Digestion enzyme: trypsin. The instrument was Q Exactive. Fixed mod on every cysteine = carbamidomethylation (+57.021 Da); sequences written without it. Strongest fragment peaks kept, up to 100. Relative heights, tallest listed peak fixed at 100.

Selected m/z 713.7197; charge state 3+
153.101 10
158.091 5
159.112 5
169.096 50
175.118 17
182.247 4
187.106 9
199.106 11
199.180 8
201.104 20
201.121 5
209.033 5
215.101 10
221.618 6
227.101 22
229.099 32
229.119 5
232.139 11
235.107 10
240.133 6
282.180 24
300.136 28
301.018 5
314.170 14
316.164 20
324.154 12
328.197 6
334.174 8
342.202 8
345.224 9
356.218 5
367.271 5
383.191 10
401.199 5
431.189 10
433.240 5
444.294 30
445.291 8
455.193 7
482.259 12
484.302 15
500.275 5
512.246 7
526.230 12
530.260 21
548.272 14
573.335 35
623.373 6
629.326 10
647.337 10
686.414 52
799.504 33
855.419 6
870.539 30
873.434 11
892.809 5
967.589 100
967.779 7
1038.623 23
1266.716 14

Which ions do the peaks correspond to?
y1 +R: 175.118
y2 +G: 232.139
y3 +L: 345.224
y4 +V: 444.294
y5 +E: 573.335
y6 +I: 686.414
y7 +I: 799.504
y8 +A: 870.539
y9 +P: 967.589
y9++: 484.302
y10 +A: 1038.623
y12 +PM: 1266.716
b2 +FS: 235.107
b3 +V: 334.174
b4 +V: 433.240
b5 +D: 548.272
b6 +V: 647.337
b8 +PE: 873.434
y1-NH3: 158.091
y3-NH3: 328.197
b3-H2O: 316.164
b5-H2O: 530.260
b6-H2O: 629.326
b8-H2O: 855.419
internal SV-CO: 159.112
internal AP: 169.096
internal SV: 187.106
internal PE-CO: 199.106
internal PM-CO: 201.104
internal EV-CO: 201.121
internal VD: 215.101
internal PE: 227.101
internal PM: 229.099
internal EV: 229.119
internal APA: 240.133
internal PAI: 282.180
internal PMA: 300.136
internal VVD: 314.170
internal PEP: 324.154
internal IEV: 342.202
internal IIE: 356.218
internal SVVD: 401.199
internal PEPM: 455.193
internal PEPMA: 526.230
internal PAIIEV: 623.373

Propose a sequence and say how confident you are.
FSVVDVPEPMAPAIIEVLGR [near certain, 99%]